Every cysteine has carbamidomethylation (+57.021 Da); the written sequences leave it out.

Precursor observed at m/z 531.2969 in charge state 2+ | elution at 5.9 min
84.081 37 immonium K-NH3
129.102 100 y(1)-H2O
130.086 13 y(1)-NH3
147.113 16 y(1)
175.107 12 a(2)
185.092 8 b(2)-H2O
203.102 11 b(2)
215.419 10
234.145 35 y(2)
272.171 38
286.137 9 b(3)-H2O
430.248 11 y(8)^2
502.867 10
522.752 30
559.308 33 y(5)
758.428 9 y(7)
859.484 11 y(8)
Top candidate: TTTAKPVESK (very strong)
Modified residues: none
Formula: C45H80N12O17
Theoretical neutral mass: 1060.5764 Da
Mass error: +2.6 ppm
Matched intensity: 78%
Cleavages seen: 5 of 9
Protein's organism: Nasonia vitripennis
Precursor neutral mass: 1060.579 Da
Order not fixed by the main ion series: A4-K5, P6-E8

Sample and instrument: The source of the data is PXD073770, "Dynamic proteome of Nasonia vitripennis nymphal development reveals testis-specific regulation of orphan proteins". Derived from Nasonia vitripennis. Digestion was done with trypsin. Note that the instrument was Q Exactive HF.